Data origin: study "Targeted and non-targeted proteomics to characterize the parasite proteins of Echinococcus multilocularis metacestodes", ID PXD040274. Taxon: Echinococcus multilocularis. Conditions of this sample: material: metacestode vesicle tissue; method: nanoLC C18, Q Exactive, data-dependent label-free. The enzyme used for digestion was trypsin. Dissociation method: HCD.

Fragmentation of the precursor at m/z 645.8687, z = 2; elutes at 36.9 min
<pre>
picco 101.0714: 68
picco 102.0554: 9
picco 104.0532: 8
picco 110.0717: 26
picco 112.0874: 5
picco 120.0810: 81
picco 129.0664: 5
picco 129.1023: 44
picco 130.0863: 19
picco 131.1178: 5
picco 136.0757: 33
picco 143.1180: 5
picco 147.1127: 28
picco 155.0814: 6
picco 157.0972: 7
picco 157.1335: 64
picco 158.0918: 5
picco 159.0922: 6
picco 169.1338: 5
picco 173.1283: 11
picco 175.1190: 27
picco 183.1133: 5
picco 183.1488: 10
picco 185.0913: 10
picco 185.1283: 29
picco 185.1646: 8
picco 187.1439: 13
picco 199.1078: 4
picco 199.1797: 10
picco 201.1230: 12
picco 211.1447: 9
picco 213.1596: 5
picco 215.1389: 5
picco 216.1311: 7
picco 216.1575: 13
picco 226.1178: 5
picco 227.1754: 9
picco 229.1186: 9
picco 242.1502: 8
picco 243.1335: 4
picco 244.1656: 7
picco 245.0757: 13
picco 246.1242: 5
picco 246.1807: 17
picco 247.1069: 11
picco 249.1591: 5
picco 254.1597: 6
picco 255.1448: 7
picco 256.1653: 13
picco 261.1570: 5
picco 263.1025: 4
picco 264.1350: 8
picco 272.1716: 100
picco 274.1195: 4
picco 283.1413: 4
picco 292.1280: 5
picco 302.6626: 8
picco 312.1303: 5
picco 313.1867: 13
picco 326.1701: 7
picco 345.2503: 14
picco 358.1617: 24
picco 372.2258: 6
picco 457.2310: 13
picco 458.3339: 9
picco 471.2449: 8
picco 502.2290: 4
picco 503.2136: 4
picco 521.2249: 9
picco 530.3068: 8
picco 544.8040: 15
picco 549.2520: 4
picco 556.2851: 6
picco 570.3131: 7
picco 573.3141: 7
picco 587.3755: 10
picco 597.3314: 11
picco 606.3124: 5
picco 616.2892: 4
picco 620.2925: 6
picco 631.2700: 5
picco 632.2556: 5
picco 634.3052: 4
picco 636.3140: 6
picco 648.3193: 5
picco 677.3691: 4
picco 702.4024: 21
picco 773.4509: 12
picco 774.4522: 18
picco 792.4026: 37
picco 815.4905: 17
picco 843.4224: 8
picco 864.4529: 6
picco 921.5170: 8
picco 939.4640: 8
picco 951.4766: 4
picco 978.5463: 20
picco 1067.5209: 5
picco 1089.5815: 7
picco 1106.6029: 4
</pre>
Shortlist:
1) ALQYLDEIVVK - 99%
PTMs: none | Molecular formula: C60H99N13O18 | Calculated mass: 1289.7231 Da | Error: -0.2 ppm | Share of listed intensity explained: 39% | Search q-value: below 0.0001 | Protein: T-complex protein 1 subunit theta (EmuJ_000683800, A0A068YAT9) | Position in protein: 139-149 | Taxon: Echinococcus multilocularis | Residues whose order the peaks leave open: A1-L2
Assignments: 101.0714 = immonium Q, 102.0554 = immonium E, 129.1023 = y1-H2O, 130.0863 = y1-NH3, 136.0757 = immonium Y, 147.1127 = y1, 157.1335 = a2, 185.1283 = b2, 246.1807 = y2, 313.1867 = b3, 345.2503 = y3, 358.1617 = internal-LDE, 457.2310 = internal-DEIV, 458.3339 = y4, 471.2449 = internal-LDEI, 521.2249 = internal-YLDE, 544.8040 = y9-H2O²⁺, 587.3755 = y5, 702.4024 = y6, 815.4905 = y7, 978.5463 = y8, 1089.5815 = y9-NH3, 1106.6029 = y9